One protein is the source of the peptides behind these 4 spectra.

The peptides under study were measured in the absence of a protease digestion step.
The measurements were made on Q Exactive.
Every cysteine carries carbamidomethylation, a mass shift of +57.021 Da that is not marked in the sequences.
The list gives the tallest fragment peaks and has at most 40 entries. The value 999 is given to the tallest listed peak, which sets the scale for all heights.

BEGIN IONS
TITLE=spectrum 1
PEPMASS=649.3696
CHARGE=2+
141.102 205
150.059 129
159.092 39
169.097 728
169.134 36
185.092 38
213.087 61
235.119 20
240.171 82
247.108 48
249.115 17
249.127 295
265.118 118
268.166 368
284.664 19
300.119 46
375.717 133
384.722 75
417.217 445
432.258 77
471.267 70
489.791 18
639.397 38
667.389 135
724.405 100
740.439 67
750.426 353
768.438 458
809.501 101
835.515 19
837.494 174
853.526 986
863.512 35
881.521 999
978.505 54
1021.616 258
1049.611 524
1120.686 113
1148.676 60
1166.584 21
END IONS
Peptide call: RLNSPVTIPAVM (near certain)
What each peak is: b8 = 881.521, a8 = 853.526, int PA = 169.097, b10 = 1049.611, b7 = 768.438, y4 = 417.217, int PAV = 268.166, b7-H2O = 750.426, y2 = 249.127, a10 = 1021.616, int PA-CO = 141.102, b6 = 667.389, b7-H2O²⁺ = 375.717, y1 = 150.059, a11 = 1120.686, b8-H2O²⁺ = 432.258, b7²⁺ = 384.722, b4 = 471.267, a7 = 740.439, b11 = 1148.676, int SP = 185.092, a6 = 639.397, b8-H2O = 863.512, b9²⁺ = 489.791

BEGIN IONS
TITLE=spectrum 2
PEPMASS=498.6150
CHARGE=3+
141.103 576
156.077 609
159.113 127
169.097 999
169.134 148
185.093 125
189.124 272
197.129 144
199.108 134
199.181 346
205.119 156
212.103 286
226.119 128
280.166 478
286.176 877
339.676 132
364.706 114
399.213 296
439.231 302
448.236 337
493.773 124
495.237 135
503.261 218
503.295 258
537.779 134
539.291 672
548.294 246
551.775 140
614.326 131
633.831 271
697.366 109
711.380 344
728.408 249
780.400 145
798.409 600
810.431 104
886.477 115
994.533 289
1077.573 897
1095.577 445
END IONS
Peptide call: TPERLNSPVTIPAV (near certain)
What each peak is: int PA = 169.097, b10-H2O = 1077.573, y3 = 286.176, b10-H2O²⁺ = 539.291, b7 = 798.409, int PA-CO = 141.103, b10 = 1095.577, b6 = 711.380, b8²⁺ = 448.236, b8-H2O²⁺ = 439.231, b9 = 994.533, y2 = 189.124, b10²⁺ = 548.294, int PV-CO = 169.134, b7-H2O = 780.400, int PV = 197.129, b2 = 199.108, int SP = 185.093, int PERLNS = 697.366

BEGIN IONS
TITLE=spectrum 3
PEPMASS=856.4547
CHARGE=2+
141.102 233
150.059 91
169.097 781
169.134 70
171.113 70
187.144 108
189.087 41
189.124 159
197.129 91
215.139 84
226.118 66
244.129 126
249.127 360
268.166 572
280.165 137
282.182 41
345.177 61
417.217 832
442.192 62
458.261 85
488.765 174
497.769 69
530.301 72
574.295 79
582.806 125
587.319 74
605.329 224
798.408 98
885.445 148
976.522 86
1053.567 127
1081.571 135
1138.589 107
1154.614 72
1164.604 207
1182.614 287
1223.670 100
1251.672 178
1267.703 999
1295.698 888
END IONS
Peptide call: STPERLNSPVTIPAVM (near certain)
What each peak is: a12 = 1267.703, b12 = 1295.698, y4 = 417.217, int PAV = 268.166, y2 = 249.127, b11 = 1182.614, b11-H2O = 1164.604, b8 = 885.445, b10 = 1081.571, a10 = 1053.567, b11-H2O²⁺ = 582.806, b7 = 798.408, y1 = 150.059, a11 = 1154.614, y5 = 530.301, int IPA = 282.182, b2 = 189.087

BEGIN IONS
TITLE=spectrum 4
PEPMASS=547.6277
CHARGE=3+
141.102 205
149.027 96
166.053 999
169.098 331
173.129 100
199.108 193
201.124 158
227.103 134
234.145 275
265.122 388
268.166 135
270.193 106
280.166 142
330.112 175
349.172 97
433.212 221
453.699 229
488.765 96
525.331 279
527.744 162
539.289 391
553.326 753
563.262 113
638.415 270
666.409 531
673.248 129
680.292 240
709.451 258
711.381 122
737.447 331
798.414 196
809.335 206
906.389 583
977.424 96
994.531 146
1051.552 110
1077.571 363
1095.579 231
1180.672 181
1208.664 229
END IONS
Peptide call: TPERLNSPVTIPAVM[Oxidation] (near certain)
What each peak is: y1 = 166.053, b10-H2O²⁺ = 539.289, y2 = 265.122, b10-H2O = 1077.571, b10 = 1095.579, b11 = 1208.664, y4 = 433.212, b7 = 798.414, b2 = 199.108, a11 = 1180.672, y2-CH4SO = 201.124, b9 = 994.531, int PAV = 268.166, b6 = 711.381, b9-H2O²⁺ = 488.765

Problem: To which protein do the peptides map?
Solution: Prostaglandin E2 receptor EP4 subtype (Ptger4, P32240, Mus musculus).

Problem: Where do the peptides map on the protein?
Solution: STPERLNSPVTIPAVM (37-52), TPERLNSPVTIPAV (38-51), TPERLNSPVTIPAVM (38-52), RLNSPVTIPAVM (41-52).

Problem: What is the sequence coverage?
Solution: The peptides include 16 of the 513 residues of the protein (3%).